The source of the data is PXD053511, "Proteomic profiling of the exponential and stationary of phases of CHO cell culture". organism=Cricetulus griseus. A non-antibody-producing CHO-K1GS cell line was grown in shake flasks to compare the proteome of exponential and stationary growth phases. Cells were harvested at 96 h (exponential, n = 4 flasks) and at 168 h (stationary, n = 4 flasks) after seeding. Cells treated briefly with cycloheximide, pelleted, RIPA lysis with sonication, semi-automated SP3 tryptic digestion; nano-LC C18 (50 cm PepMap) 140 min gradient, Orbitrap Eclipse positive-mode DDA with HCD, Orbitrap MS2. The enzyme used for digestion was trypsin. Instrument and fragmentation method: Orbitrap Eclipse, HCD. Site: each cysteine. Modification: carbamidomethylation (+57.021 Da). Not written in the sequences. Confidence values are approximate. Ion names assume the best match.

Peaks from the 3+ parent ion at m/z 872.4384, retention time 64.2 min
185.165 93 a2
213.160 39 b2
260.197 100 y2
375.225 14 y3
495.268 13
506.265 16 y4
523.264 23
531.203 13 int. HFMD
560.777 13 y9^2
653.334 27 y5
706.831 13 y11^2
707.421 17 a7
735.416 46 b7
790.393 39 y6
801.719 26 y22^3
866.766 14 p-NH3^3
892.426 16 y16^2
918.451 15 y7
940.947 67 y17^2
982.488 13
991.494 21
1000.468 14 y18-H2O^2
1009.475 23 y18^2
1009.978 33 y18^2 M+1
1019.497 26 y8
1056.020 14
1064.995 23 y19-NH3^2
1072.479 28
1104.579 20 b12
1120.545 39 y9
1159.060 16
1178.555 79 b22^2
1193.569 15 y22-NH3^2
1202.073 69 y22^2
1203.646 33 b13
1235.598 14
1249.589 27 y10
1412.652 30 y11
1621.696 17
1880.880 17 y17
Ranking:
#1 LVSGIQHPGSAGVYETTQHFMDIK [very strong]
Intensity explained: 87%
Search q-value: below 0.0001
Measured neutral mass: 2614.293 Da